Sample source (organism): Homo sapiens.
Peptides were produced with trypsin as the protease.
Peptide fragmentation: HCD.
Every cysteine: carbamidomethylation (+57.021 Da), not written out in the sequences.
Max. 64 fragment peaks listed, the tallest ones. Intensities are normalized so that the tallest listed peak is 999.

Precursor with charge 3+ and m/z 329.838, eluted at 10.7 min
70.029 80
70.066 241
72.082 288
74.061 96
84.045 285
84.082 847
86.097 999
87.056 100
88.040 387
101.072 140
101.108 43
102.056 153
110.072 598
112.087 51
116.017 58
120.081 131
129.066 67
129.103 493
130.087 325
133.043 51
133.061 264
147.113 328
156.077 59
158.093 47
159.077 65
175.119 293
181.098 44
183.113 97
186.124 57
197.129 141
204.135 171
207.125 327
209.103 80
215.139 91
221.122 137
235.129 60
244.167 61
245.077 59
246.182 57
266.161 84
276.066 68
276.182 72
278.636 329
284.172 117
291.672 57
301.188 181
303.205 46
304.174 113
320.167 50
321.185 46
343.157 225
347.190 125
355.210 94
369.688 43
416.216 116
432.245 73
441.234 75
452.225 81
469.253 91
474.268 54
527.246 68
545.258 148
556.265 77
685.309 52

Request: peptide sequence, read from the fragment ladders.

Precursor neutral mass is 986.492 Da (m/z 329.838, charge state 3+).

y series, read from the C-terminus, starting from water plus a proton (19.018):
y1 147.113: +128.095 = K
y2 204.135: +57.022 = G
y3 303.205: +99.070 = V
y4 432.245: +129.040 = E
Step from the final y ion to the whole peptide (MH+): 555.25 = a gap of unknown composition

Starting from a proton (1.007), the b series reads from the N-terminus:
b2 304.174: +303.167 = a gap consistent with F + R
b3 441.234: +137.060 = H
b4 556.265: +115.031 = D
b5 685.309: +129.044 = E
Interval from the last b ion to the full peptide (MH+ less H2O): 284.18 = a gap consistent with K + R

The steps fix [303.167 Da]HDEVGK, where a mass stands for residues that they leave open.

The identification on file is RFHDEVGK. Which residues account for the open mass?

303.167 = RF (calculated 303.170)
Peptide mass: 986.493 Da (calculated).

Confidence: very high
Ion assignments:
y1 +K: 147.113
y1++: 74.061
y2 +G: 204.135
y3 +V: 303.205
y4 +E: 432.245
b2 +RF: 304.174
b3 +H: 441.234
b3++: 221.122
b4 +D: 556.265
b4++: 278.636
b5 +E: 685.309
b5++: 343.157
y1-H2O: 129.103
y1-NH3: 130.087
y2-H2O: 186.124
a2: 276.182
immonium V: 72.082
immonium E-H2O: 84.045
immonium K-NH3: 84.082
immonium D: 88.040
immonium K: 101.108
immonium E: 102.056
immonium H: 110.072
immonium R-NH3: 112.087
immonium F: 120.081